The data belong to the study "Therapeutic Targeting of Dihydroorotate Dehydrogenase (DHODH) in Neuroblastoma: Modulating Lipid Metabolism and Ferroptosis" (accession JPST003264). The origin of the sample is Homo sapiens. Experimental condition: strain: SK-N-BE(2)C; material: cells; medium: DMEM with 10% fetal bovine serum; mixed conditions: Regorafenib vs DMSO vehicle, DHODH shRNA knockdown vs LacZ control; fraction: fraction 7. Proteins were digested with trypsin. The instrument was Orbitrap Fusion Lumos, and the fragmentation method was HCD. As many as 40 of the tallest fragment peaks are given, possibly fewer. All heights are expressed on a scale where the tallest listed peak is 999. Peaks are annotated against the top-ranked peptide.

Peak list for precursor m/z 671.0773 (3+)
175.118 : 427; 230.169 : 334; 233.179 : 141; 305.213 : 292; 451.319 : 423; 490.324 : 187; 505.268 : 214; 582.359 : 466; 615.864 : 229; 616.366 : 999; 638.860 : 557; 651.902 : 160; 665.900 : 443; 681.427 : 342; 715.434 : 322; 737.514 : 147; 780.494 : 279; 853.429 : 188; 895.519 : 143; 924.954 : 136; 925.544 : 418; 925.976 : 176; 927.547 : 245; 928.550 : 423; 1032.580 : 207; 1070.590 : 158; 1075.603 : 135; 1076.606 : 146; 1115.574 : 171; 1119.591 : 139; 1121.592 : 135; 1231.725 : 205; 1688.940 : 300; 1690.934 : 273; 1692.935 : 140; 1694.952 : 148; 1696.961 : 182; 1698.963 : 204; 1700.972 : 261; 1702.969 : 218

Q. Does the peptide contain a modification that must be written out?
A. Yes; a TMTpro tag on the N-terminus, a TMTpro tag on K1 and a TMTpro tag on K9.

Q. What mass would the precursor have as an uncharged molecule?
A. The calculation (m/z − 1.00728) × 3 returns 2010.210 Da.

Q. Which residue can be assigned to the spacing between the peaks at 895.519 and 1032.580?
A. Gap 137.061: histidine (H), residue mass 137.059.

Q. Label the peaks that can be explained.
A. 451.319 y1 | 582.359 y2 | 681.427 y3 | 780.494 y4 | 895.519 y5 | 1032.580 y6 | 737.514 b1 | 490.324 b3(2+) | 1231.725 b5 | 616.366 b5(2+) | 665.900 b6(2+) | 715.434 b7(2+) | 305.213 cleaved tag

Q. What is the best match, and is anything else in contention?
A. (+304.21)-K(+304.21)IEHDVVMK(+304.21)
Confidence: 99%

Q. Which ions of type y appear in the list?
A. y1, y2, y3, y4, y5 and y6.

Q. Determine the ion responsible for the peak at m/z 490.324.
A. Peak m/z 490.324 -> b3(2+): the first 3 residues (KIE), charge 2+.